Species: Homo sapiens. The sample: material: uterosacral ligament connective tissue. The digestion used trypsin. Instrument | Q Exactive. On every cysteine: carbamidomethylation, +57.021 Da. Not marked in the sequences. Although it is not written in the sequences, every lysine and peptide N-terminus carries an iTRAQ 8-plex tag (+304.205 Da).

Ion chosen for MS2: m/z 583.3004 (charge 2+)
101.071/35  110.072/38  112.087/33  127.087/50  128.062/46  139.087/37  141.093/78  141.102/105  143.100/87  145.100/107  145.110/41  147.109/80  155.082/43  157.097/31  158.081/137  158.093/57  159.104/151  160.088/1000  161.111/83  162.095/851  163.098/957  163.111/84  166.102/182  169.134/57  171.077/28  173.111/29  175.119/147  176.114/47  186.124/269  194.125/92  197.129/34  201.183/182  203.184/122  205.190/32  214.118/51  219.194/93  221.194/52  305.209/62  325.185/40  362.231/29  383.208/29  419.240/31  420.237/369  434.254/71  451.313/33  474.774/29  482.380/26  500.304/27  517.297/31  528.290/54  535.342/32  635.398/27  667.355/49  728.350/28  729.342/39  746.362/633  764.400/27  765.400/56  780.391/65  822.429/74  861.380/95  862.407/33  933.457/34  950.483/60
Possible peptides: {"DPVQCSR": "80%"}
Marked peaks: imm Q 101.07 | imm R-NH3 112.09 | y1-NH3 158.09 | y1 175.12 | b1 420.24 | b2 517.30 | y6-H2O 728.35 | y6-NH3 729.34 | y6 746.36